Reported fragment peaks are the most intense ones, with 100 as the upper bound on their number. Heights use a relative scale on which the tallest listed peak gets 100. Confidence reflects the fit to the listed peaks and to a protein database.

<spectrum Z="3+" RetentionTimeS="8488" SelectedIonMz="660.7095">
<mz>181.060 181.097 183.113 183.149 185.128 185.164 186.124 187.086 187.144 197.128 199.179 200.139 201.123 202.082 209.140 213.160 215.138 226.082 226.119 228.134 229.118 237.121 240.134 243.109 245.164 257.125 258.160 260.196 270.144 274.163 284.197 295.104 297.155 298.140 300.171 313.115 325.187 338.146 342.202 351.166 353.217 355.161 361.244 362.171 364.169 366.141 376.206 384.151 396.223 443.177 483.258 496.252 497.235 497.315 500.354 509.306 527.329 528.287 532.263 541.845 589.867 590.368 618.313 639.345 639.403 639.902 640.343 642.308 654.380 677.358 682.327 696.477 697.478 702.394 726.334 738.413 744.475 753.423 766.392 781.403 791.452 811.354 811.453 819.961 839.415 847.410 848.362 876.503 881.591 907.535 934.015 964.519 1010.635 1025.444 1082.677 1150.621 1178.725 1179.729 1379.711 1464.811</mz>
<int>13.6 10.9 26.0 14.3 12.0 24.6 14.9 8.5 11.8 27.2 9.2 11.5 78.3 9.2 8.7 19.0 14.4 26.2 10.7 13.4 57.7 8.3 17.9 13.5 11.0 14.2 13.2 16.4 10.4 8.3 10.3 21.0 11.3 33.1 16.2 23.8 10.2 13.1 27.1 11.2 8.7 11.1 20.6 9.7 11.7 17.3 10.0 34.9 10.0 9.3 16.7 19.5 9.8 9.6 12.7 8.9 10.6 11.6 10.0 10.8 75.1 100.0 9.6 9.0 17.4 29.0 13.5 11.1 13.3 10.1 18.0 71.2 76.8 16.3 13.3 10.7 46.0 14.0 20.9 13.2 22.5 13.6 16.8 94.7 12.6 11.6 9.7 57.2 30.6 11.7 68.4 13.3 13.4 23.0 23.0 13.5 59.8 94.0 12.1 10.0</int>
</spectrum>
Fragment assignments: y2 260.196, y3 361.244, y14^2 791.452, y15^2 819.961, y16^2 876.503, y17^2 934.015, b2 229.118, b3 342.202, y15-NH3^2 811.453, b7-NH3 738.413, a2 201.123, internal PNL 325.187, internal PNLNSL 639.345
Sequence: IDIGSLRPEPNLNSLTLK
Match confidence: strong
Matched intensity: 22%
Bond coverage: 6 of 17
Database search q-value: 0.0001
Protein: Uncharacterized protein (CT1449, Q8KCH2)
Species: Chlorobaculum tepidum
Measured neutral mass: 1979.107 Da
Probably mixed in: QNSALWVPAEGKPVLLVR/3 at m/z 659.71, with b2 243.109, y4 500.354, y6 696.477, y8 881.591, y9 1010.635, y11 1178.725

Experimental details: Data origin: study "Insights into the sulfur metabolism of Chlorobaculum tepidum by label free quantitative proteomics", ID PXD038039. Sample: Chlorobaculum tepidum TLS. The sample: material: whole cell lysate; time: 20 hours post incubation. Digest: trypsin. Fragmentation | HCD.